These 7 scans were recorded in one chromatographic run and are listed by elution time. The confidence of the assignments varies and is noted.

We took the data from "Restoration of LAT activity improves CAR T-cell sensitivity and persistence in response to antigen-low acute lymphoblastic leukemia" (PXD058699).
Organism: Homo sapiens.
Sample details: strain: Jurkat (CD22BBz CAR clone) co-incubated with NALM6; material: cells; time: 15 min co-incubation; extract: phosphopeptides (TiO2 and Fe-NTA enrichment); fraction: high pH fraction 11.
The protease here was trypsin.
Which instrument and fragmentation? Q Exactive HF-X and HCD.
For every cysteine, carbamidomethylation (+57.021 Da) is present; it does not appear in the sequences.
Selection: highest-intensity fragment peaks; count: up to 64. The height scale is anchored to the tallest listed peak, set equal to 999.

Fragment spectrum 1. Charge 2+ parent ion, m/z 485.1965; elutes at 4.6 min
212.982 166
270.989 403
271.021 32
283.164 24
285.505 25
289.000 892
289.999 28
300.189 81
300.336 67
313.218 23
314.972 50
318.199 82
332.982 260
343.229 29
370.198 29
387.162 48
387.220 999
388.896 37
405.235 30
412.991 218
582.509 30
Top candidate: not identified
Neutral mass: 968.378 Da

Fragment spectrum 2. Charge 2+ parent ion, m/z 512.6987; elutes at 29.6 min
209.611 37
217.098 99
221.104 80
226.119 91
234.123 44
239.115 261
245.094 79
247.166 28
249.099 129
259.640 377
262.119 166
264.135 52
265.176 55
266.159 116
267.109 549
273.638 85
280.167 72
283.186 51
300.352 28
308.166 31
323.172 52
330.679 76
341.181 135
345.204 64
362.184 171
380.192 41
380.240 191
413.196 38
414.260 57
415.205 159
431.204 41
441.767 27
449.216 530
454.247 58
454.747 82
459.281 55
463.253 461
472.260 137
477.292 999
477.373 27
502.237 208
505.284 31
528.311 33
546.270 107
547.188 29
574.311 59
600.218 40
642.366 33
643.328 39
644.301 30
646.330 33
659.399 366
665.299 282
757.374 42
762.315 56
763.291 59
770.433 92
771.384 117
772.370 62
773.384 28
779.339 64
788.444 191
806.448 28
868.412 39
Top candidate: FNYSGS(+79.97)GGR [0.45]; else FNYS(+79.97)GSGGR [0.20]; else something unlisted [0.35]
Neutral mass: 1023.383 Da
Assigned peaks for the first candidate:
665.299,y7-H3PO4
502.237,y6-H3PO4
262.119,b2
415.205,y5-H3PO4
245.094,b2-NH3
779.339,y8-H3PO4
763.291,y7
234.123,a2
600.218,y6

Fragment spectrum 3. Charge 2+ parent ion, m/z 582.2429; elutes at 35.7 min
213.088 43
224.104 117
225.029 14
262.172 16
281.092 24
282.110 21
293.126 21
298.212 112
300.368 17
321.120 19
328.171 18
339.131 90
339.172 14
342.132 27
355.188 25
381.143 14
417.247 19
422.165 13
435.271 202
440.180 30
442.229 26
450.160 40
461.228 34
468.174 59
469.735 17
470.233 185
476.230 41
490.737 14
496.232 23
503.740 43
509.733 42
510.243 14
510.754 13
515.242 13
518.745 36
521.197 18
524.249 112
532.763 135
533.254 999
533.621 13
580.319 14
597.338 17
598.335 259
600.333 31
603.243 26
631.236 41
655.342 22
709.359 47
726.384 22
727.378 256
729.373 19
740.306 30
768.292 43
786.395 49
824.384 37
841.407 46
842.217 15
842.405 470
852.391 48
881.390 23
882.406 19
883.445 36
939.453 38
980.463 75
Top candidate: unidentified
Neutral mass: 1162.471 Da

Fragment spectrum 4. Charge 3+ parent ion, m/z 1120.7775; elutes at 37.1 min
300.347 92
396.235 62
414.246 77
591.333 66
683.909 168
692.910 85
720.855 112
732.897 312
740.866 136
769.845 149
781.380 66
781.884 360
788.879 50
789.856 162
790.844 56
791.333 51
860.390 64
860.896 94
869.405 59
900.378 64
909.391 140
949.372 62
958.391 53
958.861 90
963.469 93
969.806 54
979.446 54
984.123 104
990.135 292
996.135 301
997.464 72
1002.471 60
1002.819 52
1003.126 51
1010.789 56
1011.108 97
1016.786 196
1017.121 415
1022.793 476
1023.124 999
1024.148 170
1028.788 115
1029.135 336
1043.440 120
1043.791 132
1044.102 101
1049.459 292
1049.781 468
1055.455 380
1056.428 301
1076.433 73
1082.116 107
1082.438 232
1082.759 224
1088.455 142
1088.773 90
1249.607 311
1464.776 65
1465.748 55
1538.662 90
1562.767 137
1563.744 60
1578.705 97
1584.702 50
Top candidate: unidentified
Neutral mass: 3359.311 Da

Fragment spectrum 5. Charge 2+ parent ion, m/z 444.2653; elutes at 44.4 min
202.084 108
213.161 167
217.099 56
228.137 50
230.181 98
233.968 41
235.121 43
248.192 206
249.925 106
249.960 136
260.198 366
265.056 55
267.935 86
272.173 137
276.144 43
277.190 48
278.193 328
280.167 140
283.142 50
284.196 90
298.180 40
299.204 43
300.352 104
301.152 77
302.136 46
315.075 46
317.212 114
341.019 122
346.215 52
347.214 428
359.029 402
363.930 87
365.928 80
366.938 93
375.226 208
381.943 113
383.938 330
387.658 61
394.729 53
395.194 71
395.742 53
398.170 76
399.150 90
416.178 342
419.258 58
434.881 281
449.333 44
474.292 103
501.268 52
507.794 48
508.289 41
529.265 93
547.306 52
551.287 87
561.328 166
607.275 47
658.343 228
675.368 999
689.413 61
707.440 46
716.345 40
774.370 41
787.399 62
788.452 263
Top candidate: VINSVDIK [0.98]
Molecular formula: C39H70N10O13 | Calculated monoisotopic mass: 886.5124 Da | From protein: WD repeat-containing protein 1 (WDR1, O75083) | Position in protein: 148-155 | Neutral mass: 886.516 Da
Assigned peaks:
675.368,y6
260.198,y2
416.178,int NSVD
788.452,y7
658.343,y6-NH3
375.226,y3
213.161,b2
561.328,y5
474.292,y4
301.152,int NSV
394.729,y7++
283.142,int NSV-H2O
302.136,int SVD
299.204,a3

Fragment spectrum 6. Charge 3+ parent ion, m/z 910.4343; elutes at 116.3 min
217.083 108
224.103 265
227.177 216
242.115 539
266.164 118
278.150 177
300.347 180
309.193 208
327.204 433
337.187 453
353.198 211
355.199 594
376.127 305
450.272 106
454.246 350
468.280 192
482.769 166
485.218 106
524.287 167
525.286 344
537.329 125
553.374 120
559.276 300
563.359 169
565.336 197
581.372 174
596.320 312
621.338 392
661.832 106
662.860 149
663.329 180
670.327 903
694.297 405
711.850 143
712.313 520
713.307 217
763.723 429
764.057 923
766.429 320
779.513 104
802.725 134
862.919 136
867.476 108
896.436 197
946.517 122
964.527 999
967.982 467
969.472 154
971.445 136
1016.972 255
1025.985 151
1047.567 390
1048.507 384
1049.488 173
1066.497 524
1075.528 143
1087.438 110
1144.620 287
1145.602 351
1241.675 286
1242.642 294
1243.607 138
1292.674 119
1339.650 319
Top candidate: SPGILIM(+15.99)TS(+79.97)S(+79.97)VRNFYVVGRAWIS [0.20]; else SPGILIM(+15.99)T(+79.97)S(+79.97)SVRNFYVVGRAWIS [0.15]; else SPGILIM(+15.99)T(+79.97)SS(+79.97)VRNFYVVGRAWIS [0.05]; else something unlisted [0.60]
Neutral mass: 2728.281 Da
Assigned peaks for the first candidate:
355.199,b4
242.115,b3
337.187,b4-H2O
327.204,a4
224.103,b3-H2O
468.280,b5
581.372,b6
1049.488,b18++
563.359,b6-H2O
1025.985,y17-H3PO4++
971.445,b16++
553.374,a6
450.272,b5-H2O

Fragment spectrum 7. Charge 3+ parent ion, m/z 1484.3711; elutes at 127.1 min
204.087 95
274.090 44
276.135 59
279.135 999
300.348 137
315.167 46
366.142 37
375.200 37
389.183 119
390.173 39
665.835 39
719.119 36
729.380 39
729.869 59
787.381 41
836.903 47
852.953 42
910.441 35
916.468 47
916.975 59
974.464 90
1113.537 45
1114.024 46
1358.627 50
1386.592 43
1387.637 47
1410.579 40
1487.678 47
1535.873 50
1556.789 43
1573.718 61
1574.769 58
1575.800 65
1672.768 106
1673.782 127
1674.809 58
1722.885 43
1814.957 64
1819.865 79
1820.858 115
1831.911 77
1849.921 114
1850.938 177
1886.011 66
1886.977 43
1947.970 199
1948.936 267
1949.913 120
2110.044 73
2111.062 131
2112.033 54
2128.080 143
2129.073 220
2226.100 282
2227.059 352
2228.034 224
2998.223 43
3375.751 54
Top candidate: unidentified
Neutral mass: 4450.091 Da